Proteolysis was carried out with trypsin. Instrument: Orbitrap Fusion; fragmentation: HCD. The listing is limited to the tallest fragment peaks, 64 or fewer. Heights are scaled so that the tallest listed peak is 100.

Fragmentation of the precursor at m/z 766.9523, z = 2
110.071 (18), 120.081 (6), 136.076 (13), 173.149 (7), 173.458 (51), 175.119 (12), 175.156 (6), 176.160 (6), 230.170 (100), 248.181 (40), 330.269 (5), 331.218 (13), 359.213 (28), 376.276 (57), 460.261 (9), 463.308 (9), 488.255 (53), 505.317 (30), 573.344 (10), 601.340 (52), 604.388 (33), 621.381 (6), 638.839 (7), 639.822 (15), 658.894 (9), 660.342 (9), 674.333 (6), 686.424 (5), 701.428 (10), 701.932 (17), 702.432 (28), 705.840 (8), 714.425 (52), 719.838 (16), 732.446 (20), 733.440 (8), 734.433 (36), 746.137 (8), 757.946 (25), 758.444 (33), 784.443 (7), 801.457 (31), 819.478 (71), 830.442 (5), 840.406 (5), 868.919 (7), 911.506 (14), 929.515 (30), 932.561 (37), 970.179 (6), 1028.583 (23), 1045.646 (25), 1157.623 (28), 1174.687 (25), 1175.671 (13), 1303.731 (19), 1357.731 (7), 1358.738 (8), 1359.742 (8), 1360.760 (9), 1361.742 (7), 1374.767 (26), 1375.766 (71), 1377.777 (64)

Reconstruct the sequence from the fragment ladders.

With a charge of 2+, the precursor at m/z 766.9523 amounts to 1531.890 Da as a neutral molecule.

Reading from the C-terminal end, the y series starts at water plus a proton (19.018):
y1 376.276: +357.258 = K(+229.16)
y2 505.317: +129.041 = E
y3 604.388: +99.071 = V
y4 732.446: +128.058 = Q
y5 819.478: +87.032 = S
y6 932.561: +113.083 = L/I
y7 1045.646: +113.085 = L/I
y8 1174.687: +129.041 = E
Interval from the last y ion to the full peptide (MH+): 358.21 = E with the terminal +229.16

For the b series, read from the N-terminus and start from a proton (1.007):
b1 359.213: +358.206 = E with the terminal +229.16
b2 488.255: +129.042 = E
b3 601.340: +113.085 = L/I
b4 714.425: +113.085 = L/I
b5 801.457: +87.032 = S
b6 929.515: +128.058 = Q
b7 1028.583: +99.068 = V
b8 1157.623: +129.040 = E
MH+ less water exceeds the last b ion by 357.26, corresponding to K(+229.16)

Peptide match (+229.16)-EELLSQVEK(+229.16); calc. mass 1531.886 Da. The masses do not tell L from I, so that choice is not read from the ladders.

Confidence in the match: secure, 99%
Peak identities: 230.170 = intact tag | 819.478 = y5 | 376.276 = y1 | 488.255 = b2 | 714.425 = b4 | 601.340 = b3 | 932.561 = y6 | 758.444 = precursor-NH3(2+) | 604.388 = y3 | 801.457 = b5 | 505.317 = y2 | 929.515 = b6 | 359.213 = b1 | 1157.623 = b8 | 1045.646 = y7 | 757.946 = precursor-H2O(2+) | 1174.687 = y8 | 1028.583 = b7 | 732.446 = y4 | 911.506 = b6-H2O | 331.218 = a1 | 573.344 = a3 | 460.261 = a2 | 686.424 = a4